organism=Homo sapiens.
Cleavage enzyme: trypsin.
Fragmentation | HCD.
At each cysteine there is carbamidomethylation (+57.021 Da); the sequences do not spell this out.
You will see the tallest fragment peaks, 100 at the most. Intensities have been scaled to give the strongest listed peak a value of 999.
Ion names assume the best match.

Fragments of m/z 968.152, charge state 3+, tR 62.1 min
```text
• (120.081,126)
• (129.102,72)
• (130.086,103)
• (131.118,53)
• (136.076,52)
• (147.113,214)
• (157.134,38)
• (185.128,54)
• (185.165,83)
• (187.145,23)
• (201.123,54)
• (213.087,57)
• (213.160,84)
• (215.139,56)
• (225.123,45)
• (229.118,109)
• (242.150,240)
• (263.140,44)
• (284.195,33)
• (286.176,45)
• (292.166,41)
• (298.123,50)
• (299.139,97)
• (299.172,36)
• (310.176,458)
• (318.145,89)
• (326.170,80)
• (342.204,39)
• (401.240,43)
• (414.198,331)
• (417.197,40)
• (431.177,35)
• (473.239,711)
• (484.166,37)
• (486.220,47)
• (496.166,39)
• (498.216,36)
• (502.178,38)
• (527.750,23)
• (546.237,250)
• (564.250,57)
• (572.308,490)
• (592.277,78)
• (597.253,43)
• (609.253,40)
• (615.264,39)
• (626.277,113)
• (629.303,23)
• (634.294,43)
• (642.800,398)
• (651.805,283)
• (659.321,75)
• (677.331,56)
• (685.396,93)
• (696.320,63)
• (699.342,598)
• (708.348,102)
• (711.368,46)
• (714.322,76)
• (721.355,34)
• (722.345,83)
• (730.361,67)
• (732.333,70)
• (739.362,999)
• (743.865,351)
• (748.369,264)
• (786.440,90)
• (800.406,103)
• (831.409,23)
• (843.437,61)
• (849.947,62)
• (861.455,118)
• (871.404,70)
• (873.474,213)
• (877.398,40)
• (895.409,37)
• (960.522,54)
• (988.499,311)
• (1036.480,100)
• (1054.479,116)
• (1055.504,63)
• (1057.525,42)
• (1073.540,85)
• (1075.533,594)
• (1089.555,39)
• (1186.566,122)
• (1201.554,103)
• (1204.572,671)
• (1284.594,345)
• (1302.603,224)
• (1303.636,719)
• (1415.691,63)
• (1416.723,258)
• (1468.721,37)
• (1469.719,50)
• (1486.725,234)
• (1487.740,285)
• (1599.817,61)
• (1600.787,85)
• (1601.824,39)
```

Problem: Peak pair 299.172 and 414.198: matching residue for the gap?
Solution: The peaks are 115.026 apart, matching aspartate (D) with residue mass 115.027.

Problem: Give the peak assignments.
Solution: 147.113: y1 +K | 310.176: y2 +Y | 473.239: y3 +Y | 572.308: y4 +V | 685.396: y5 +I | 786.440: y6 +T | 873.474: y7 +S | 988.499: y8 +D | 1075.533: y9 +S | 1204.572: y10 +E | 1303.636: y11 +V | 1416.723: y12 +I | 242.150: b2 +LQ | 299.172: b3 +G | 414.198: b4 +D | 626.277: b6 +PD | 739.362: b7 +L | 1054.479: b10 +PMS | 1201.554: b11 +F | 1302.603: b12 +T | 1415.691: b13 +L | 1486.725: b14 +A | 1599.817: b15 +I | 129.102: y1-H2O | 130.086: y1-NH3 | 292.166: y2-H2O | 1057.525: y9-H2O | 1186.566: y10-H2O | 1073.540: y19-H2O(2+) | 225.123: b2-NH3 | 609.253: b6-NH3 | 721.355: b7-H2O | 1036.480: b10-H2O | 1284.594: b12-H2O | 1468.721: b14-H2O | 711.368: a7 | 157.134: int LA-CO | 185.128: int LA | 185.165: int IV-CO | 187.145: int TL-CO | 201.123: int DL-CO | 213.087: int DP | 213.160: int IV | 215.139: int TL | 229.118: int DL | 263.140: int VY | 284.195: int AIV | 286.176: int TLA | 326.170: int PDL | 342.204: int IVE | 401.240: int STIV | 417.197: int DSTI | 431.177: int VESD | 564.250: int PMSFT | 677.331: int PMSFTL | 120.081: Imm-F | 136.076: Imm-Y | 1469.719: b14-H2O 13C | 1487.740: b14 13C

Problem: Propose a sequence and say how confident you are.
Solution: LQGDPDLPMSFTLAIVESDSTIVYYK
Reliability: 99%
Could also be: none found

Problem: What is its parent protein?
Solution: tRNA-splicing endonuclease subunit Sen15 (TSEN15, Q8WW01), residues 129 to 154.

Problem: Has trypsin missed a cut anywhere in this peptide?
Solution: No missed sites.

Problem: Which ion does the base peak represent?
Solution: The peak at m/z 739.362 is b7: the first 7 residues (LQGDPDL), charge 1+.